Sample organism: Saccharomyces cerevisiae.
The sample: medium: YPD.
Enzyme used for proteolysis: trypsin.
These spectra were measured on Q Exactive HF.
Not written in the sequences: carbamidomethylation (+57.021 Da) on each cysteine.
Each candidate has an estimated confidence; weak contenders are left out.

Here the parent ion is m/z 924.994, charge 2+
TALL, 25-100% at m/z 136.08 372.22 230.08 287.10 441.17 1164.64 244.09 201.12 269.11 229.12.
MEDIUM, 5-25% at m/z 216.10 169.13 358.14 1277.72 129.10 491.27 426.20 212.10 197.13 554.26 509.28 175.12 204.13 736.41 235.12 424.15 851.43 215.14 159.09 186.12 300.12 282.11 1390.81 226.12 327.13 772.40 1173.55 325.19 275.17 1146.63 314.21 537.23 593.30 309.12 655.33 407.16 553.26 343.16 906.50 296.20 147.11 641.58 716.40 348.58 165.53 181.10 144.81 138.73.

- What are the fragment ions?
  147.11 (y1 +K), 204.13 (y2 +G), 275.17 (y3 +A), 372.22 (y4 +P), 509.28 (y5 +H), 736.41 (y7 +VQ), 851.43 (y8 +D), 1164.64 (y11 +SLL), 1277.72 (y12 +L), 1390.81 (y13 +I), 230.08 (b2 +ND), 287.10 (b3 +G), 358.14 (b4 +A), 129.10 (y1-H2O), 186.12 (y2-H2O), 1146.63 (y11-H2O), 441.17 (b5-H2O), 554.26 (b6-H2O), 197.13 (TI-H2O internal), 201.12 (LS internal), 215.14 (TI internal), 226.12 (PAG internal), 229.12 (LD internal), 235.12 (HP internal), 244.09 (DGA internal), 296.20 (ILS-H2O internal), 314.21 (ILS internal), 343.16 (DVQ internal)

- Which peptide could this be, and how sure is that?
  NDGATILSLLDVQHPAGK
Confidence: near certain
Runners-up: none close